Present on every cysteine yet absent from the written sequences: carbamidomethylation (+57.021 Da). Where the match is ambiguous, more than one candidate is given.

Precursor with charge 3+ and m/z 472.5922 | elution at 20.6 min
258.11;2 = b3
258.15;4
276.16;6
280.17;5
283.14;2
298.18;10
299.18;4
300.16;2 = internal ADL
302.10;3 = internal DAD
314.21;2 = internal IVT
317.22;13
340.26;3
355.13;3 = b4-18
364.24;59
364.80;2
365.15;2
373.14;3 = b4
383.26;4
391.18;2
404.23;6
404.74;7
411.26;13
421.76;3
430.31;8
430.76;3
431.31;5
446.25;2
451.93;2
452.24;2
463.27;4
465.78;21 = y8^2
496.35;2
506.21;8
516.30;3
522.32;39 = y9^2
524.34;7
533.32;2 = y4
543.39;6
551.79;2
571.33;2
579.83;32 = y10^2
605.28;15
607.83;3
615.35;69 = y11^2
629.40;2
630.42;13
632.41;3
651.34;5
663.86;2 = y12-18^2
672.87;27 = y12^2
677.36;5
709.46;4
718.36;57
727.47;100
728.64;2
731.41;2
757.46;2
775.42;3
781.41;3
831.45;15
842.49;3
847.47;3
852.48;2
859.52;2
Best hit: ADADLANIVTTRR
Posterior probability: 0.99
Modified residues: none
Share of listed intensity explained: 32%
Cleavages seen: 6 of 12
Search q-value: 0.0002
Protein match: NADH-quinone oxidoreductase subunit B (nuoB, Q1D8S3)
Protein positions: 2-14
Observed mass: 1414.755 Da
Residues whose order the peaks leave open: A6-V9, T10-R13
Another precursor seems to contribute: ILLVDDEK/2 at m/z 472.77, with y2 (276.16) | b3 (340.26) | y3 (391.18) | y4 (506.21) | y5 (605.28) | y6 (718.36) | y7 (831.45)

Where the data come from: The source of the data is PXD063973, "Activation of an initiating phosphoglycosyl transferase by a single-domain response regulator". Source species: Myxococcus xanthus DK 1622. Sample conditions: strain: DK1622 background; material: cells. The proteins underwent trypsin digestion. For these measurements the instrument was Orbitrap Exploris 480 and fragmentation was done by HCD.